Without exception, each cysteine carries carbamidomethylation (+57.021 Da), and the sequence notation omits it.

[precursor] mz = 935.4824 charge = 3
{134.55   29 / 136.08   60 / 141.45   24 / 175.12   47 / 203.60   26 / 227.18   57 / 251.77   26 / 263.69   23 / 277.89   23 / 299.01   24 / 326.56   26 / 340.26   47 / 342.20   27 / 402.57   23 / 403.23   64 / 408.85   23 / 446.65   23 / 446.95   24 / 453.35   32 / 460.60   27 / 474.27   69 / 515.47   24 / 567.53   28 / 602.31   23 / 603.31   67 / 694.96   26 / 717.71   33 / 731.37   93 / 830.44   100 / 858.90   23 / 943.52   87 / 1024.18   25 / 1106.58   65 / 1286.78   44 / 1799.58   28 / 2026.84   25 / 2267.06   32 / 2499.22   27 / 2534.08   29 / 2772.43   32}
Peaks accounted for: y7 (830.44), y6 (731.37), y8 (943.52), y4 (474.27), y5 (603.31), y9 (1106.58), y3 (403.23), imm(Y) (136.08), b2 (227.18), y1 (175.12), b3 (340.26), b4 (453.35), LLD internal (342.20)
Candidates, best first:
  ILLLDEATSALDAENEYLVQEALDR | 90%
Formula: C122H198N30O45
Calculated mass: 2803.4127 Da
Explained intensity: 53%
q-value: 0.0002
Protein match: ATP-binding cassette sub-family B member 10, mitochondrial (ABCB10, Q9NRK6)
Protein positions: 654-678
Species: Homo sapiens
Observed mass: 2803.425 Da

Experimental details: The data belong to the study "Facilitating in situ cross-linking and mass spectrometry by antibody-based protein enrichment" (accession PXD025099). Source species: Homo sapiens. Recorded for this sample: treatment: no cross-linker; extract: anti-CCT antibody immunoprecipitation. Protease for the digest: trypsin. Instrument: Q Exactive HF (fragmentation by HCD).